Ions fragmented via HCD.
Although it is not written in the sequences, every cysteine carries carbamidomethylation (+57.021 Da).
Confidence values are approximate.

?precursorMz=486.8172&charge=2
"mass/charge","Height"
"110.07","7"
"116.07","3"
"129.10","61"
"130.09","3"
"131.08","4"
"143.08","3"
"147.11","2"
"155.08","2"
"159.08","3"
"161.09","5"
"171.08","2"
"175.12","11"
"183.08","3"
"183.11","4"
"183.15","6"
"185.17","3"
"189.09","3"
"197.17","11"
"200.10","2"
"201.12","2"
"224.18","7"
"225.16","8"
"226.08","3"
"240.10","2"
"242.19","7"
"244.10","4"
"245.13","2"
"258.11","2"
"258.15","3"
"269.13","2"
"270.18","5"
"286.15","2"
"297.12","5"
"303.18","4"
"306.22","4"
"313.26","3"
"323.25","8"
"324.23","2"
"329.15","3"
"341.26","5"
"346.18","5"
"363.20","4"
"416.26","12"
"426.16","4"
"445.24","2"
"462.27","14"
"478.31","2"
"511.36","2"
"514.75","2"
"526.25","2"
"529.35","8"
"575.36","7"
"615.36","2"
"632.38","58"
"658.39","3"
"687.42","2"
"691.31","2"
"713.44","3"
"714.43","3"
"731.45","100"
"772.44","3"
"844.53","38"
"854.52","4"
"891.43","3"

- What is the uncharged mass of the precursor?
  971.620 Da, the result of (m/z minus 1.00728) times 2.

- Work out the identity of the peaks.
  int TS-CO 161.09, int TS-H2O 171.08, y(1) 175.12, int VT-H2O 183.11, int TS 189.09, int VT 201.12, b(2)-H2O 224.18, b(2)-NH3 225.16, b(2) 242.19, y(2)-NH3 245.13, int LVG 270.18, a(3) 313.26, b(3)-H2O 323.25, b(3)-NH3 324.23, b(3) 341.26, y(3)-NH3 346.18, y(3) 363.20, y(4)-NH3 445.24, y(4) 462.27, parent-NH3++ 478.31, b(5) 511.36, y(5) 575.36, y(6)-NH3 615.36, y(6) 632.38, y(7)-H2O 713.44, y(7)-NH3 714.43, y(7) 731.45, y(8) 844.53

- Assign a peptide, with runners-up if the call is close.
    KLVGIVTSR (99%)

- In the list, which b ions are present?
  b2, b3 and b5.

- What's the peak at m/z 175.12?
  The m/z 175.12 peak is y(1), meaning the last residue (R), charge 1+.

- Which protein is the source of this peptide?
  Inosine-5'-monophosphate dehydrogenase 1 (IMPDH1, P20839), residues 153 to 161.